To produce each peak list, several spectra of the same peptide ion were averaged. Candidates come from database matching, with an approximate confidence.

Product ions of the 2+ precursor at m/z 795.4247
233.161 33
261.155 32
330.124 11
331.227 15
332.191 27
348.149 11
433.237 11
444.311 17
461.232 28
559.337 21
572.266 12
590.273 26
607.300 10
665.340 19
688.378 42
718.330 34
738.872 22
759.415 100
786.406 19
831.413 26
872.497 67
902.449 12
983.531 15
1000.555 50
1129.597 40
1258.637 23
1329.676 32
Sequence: LFAEEQLAEDLALK
How sure: 0.99
Theoretical neutral mass: 1588.8348 Da | Explained intensity: 99% | Cleavages seen: 11 of 13
Peak assignments: y3 331.227 | y4 444.311 | y5 559.337 | y6 688.378 | y7 759.415 | y8 872.497 | y9 1000.555 | y10 1129.597 | y11 1258.637 | y12 1329.676 | y12^2 665.340 | y13^2 738.872 | b2 261.155 | b3 332.191 | b4 461.232 | b5 590.273 | b6 718.330 | b7 831.413 | b8 902.449 | y9-NH3 983.531 | b5-H2O 572.266 | a2 233.161 | a4 433.237 | p-H2O^2 786.406 | int(AEE) 330.124 | int(FAE) 348.149

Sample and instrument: Sample species: Zea mays. Fragmented by CID.